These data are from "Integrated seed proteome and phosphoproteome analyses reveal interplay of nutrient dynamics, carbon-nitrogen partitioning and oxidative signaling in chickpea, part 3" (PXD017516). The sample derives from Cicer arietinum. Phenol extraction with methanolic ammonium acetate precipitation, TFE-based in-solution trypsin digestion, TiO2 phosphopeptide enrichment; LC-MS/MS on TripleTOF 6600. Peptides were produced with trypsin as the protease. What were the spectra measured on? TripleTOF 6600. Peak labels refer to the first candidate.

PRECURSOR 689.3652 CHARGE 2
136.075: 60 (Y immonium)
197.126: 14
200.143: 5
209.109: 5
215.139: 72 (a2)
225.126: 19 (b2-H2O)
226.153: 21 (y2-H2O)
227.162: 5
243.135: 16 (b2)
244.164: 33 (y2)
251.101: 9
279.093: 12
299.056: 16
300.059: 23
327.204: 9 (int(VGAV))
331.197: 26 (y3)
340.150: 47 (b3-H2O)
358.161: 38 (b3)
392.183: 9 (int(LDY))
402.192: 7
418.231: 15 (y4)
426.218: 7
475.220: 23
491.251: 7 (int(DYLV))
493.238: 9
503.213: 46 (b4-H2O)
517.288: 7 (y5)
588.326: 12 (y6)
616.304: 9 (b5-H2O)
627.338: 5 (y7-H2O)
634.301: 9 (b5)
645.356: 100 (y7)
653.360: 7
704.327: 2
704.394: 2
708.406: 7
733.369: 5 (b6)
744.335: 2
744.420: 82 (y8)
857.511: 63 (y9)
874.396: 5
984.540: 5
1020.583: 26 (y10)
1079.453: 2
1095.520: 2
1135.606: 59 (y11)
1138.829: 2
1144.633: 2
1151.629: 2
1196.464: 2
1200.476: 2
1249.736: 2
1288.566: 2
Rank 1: ELDYLVGAVSSPK
ID confidence: 0.99
Modifications: none
Molecular formula: C62H100N14O21
Calculated mass: 1376.7187 Da
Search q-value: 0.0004
Protein: Phosphoglycerate kinase (LOC101506903, A0A1S2XIN0)
Position in protein: 252-264
Protein's organism: Cicer arietinum
Order not shown by the fragments: E1-L2, P12-K13